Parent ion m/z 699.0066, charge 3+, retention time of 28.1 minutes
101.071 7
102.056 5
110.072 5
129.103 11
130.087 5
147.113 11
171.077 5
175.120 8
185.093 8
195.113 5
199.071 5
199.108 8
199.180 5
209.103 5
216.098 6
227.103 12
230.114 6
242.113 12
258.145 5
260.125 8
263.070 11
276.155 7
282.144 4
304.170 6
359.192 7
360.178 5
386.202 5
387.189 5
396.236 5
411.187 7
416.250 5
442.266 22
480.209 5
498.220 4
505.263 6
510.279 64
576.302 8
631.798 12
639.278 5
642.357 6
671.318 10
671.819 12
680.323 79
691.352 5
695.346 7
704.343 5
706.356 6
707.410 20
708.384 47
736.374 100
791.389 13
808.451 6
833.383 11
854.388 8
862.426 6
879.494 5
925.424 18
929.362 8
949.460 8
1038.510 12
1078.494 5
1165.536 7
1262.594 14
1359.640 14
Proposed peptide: RPAANPEPPSESASQATQEK 99%
Modifications: none; Elemental formula: C86H139N27O34; Precursor mass error: +0.1 ppm; Matched intensity: 71%; Bond coverage: 14 of 19; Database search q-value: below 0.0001; Source protein: Uncharacterized protein, isoform B (CG18546, Q86B99); Position in protein: 582-601; Observed mass: 2093.998 Da; Order not shown by the fragments: R1-A4, S14-Q15, T17-Q18
Assigned peaks:
- 147.113: y_1+
- 276.155: y_2+
- 505.263: y_4+
- 576.302: y_5+
- 791.389: y_7+
- 862.426: y_8+
- 949.460: y_9+
- 1078.494: y_10+
- 1165.536: y_11+
- 1262.594: y_12+
- 631.798: y_12++
- 1359.640: y_13+
- 680.323: y_13++
- 396.236: b_4+
- 510.279: b_5+
- 304.170: b_6++
- 736.374: b_7+
- 129.103: y_1-H2O+
- 130.087: y_1-NH3+
- 258.145: y_2-H2O+
- 386.202: y_3-H2O+
- 387.189: y_3-NH3+
- 671.318: y_13-H2O++
- 360.178: b_7-NH3++
- 708.384: a_7+
- 185.093: internal PS
- 195.113: internal PP
- 199.108: internal PE-CO
- 216.098: internal SQ
- 227.103: internal PE
- 230.114: internal TQ
- 282.144: internal PPS
- 411.187: internal EPPS
- 498.220: internal PPSES
- 101.071: immonium Q
- 102.056: immonium E
- 671.819: y_13-H2O++ 13C

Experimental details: The sample under study is from Drosophila melanogaster. The enzyme used for digestion was trypsin. The fragmentation method was HCD, and the measurements were made on Q Exactive.